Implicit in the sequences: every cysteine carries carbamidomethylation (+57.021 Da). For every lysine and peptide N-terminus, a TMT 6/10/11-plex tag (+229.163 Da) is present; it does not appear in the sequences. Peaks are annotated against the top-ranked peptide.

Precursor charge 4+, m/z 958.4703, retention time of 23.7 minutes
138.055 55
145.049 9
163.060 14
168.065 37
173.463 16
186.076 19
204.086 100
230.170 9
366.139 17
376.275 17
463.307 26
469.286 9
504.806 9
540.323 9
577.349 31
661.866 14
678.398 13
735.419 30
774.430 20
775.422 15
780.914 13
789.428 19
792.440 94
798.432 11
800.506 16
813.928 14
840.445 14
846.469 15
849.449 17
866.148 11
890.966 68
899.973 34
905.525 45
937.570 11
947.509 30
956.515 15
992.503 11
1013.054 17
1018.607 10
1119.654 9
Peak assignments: -
Rank 1: no confident match
Neutral mass: 3829.852 Da

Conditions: This sample is of Thermochaetoides thermophila origin. Sample details: strain: CGMCC 3.17990; material: mycelium; medium: CCM medium; time: 3 days growth; temperature: 30, 50 and 55 °C mixed in one TMT set; fraction: 15. Proteolytic enzyme: trypsin. The instrument was Q Exactive Plus, and the fragmentation method was HCD.